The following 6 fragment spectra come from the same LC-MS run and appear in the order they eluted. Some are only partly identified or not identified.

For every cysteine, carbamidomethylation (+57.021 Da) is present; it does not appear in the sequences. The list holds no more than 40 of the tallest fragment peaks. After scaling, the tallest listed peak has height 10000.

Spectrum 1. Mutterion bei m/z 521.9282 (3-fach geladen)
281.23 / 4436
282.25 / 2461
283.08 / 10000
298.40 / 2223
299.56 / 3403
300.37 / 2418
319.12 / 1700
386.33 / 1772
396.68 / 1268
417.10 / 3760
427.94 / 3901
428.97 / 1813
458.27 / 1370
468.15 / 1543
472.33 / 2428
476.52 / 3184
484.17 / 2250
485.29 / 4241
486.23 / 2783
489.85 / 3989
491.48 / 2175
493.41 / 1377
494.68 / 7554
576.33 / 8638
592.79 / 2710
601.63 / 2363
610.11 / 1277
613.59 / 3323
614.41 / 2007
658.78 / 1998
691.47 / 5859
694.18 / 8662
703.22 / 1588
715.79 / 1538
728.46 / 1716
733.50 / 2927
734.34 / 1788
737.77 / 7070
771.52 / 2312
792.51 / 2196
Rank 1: ASGKPTAGTTDAGEATK at M+1 [0.99]
Peak labels:
y6 576.33
y7 691.47
y8 792.51
y8²⁺ 396.68
y15²⁺ 703.22
b9 771.52
b9²⁺ 386.33
b11²⁺ 494.68
b10-H2O²⁺ 427.94

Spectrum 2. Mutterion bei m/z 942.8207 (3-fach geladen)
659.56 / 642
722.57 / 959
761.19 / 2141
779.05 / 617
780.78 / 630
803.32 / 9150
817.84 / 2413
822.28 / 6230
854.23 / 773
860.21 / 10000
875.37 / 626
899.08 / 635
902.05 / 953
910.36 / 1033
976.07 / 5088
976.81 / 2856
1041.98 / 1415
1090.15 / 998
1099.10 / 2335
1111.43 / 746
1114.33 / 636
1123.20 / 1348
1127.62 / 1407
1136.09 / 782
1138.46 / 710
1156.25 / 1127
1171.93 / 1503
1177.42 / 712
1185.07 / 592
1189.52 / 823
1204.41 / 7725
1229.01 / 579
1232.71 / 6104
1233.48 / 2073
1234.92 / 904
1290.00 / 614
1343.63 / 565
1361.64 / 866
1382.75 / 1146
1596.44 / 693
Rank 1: TFIGPGGNMPGYLRPETAQGIFLN(deam)FK [0.30]; or TFIGPGGN(deam)MPGYLRPETAQGIFLNFK [0.25]; or TFIGPGGNMPGYLRPETAQ(deam)GIFLNFK [0.25]; or anything else [0.20]
Same sequence; the site is what is uncertain.
Peak labels for the first candidate:
y13²⁺ 761.19
y14²⁺ 817.84
y17²⁺ 976.07
y18²⁺ 1041.98
y19²⁺ 1099.10
y20²⁺ 1127.62
y21²⁺ 1156.25
y22²⁺ 1204.41
y22³⁺ 803.32
y23²⁺ 1232.71
y24²⁺ 1290.00
y24³⁺ 860.21
b9 875.37
y19-H2O²⁺ 1090.15
b14-H2O²⁺ 722.57

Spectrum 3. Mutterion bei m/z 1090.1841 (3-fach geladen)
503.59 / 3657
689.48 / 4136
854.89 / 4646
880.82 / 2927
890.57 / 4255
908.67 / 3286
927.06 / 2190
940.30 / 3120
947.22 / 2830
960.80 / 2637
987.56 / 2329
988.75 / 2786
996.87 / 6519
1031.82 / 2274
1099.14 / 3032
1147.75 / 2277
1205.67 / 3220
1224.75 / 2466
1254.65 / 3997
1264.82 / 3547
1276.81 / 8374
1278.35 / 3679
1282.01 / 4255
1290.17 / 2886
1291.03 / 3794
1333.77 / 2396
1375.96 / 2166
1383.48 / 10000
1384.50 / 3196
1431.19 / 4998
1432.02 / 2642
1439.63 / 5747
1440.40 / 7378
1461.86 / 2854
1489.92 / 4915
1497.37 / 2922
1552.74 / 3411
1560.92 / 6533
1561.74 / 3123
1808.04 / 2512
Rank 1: GQRLEESLEYQQ(deam)FVANVEEEEAWINEK [0.40]; or GQRLEESLEYQ(deam)QFVANVEEEEAWINEK [0.15]; or GQR(cit)LEESLEYQQFVANVEEEEAWINEK [0.10]; or GQ(deam)RLEESLEYQQFVANVEEEEAWINEK [0.10]; or anything else [0.25]
Same sequence; the site is what is uncertain.
Peak labels for the first candidate:
y4 503.59
y5 689.48
y9 1147.75
y10 1276.81
y11 1375.96
y12 1489.92
y13 1560.92
b10 1205.67
b11 1333.77
b14²⁺ 854.89
b15²⁺ 890.57
b22²⁺ 1291.03
b24²⁺ 1440.40
b25²⁺ 1497.37
b22-H2O²⁺ 1282.01
y13 isotope 1561.74

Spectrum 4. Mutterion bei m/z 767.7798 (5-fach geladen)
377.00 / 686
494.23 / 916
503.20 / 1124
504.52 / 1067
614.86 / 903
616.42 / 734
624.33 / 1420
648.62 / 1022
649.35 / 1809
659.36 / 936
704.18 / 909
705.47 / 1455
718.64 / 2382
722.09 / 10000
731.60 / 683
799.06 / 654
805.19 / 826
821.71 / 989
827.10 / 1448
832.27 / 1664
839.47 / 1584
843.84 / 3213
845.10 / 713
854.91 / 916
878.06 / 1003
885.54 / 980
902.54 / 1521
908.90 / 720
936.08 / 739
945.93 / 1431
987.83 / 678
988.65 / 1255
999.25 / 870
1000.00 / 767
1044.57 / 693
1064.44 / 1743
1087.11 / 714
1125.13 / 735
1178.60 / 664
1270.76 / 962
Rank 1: NDPHLCDFIETHYLNEQVEAIKELGDHITNLR at M+1 [0.35]; or NDPHLCDFIETHYLNEQ(deam)VEAIKELGDHITNLR [0.20]; or NDPHLCDFIETHYLN(deam)EQVEAIKELGDHITNLR [0.20]; or anything else [0.25]
Peak labels for the first candidate:
y4 503.20
y5 616.42
y11²⁺ 648.62
y14²⁺ 805.19
y24³⁺ 945.93
b8 999.25
b13²⁺ 821.71
b17²⁺ 1064.44

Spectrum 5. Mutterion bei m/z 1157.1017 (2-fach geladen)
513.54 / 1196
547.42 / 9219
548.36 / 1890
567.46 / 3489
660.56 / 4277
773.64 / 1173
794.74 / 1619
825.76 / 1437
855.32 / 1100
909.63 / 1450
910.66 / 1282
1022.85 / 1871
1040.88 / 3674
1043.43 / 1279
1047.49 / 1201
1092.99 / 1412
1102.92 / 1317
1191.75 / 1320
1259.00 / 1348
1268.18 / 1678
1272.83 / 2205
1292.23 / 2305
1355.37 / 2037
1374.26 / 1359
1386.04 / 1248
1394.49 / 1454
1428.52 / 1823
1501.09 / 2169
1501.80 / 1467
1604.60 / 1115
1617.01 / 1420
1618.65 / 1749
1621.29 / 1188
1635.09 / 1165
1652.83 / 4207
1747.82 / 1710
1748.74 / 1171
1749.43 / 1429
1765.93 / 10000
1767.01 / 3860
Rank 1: QLENVLDDLDPESALLPAGFR at M+1 [0.90]
Peak labels:
y5 547.42
y6 660.56
y7 773.64
y12 1272.83
y13 1386.04
y14 1501.09
y20²⁺ 1092.99
b9 1040.88
b15 1652.83
b16 1765.93
b5-NH3 567.46
b7-H2O 794.74
b8-H2O 909.63
b9-H2O 1022.85
y5 isotope 548.36
b16 isotope 1767.01

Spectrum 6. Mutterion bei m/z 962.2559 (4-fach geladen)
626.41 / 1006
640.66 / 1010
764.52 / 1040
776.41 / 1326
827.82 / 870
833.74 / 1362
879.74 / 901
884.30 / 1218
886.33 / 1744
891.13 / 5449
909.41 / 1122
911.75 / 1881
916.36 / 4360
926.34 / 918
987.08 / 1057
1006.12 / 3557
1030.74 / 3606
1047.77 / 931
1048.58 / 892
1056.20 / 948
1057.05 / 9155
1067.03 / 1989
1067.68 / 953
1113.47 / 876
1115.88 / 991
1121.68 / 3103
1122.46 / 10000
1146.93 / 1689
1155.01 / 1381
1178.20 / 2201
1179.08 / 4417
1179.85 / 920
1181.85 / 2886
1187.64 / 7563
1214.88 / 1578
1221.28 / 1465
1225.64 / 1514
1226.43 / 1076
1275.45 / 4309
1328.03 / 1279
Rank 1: LATPTYGDLNHLVSATMSGVTTSLRFPGQLNADLRK at M+1 [0.45]; or LATPTYGDLN(deam)HLVSATMSGVTTSLRFPGQLNADLRK [0.30]; or anything else [0.25]
The extra dalton could be deamidation or an isotope peak.
Peak labels for the first candidate:
y13²⁺ 764.52
y18²⁺ 987.08
y19²⁺ 1030.74
y21²⁺ 1146.93
y23²⁺ 1225.64
y24²⁺ 1275.45
y30³⁺ 1067.03
y31³⁺ 1121.68
y33³⁺ 1187.64
y34³⁺ 1221.28
b20-H2O²⁺ or b29³⁺ 1006.12

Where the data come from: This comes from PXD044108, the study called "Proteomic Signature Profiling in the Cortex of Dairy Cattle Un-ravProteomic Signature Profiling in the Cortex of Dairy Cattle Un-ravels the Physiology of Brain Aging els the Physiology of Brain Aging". The sample under study is from Bos taurus. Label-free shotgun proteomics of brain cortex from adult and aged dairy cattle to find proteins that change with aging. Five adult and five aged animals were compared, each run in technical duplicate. Sample details: material: brain cortex; health: healthy; treatment: aged (16-24 years). Protein digestion was performed with trypsin. The instrument was LTQ Orbitrap, and the fragmentation method was CID. Fragment tolerance: 0.5 m/z.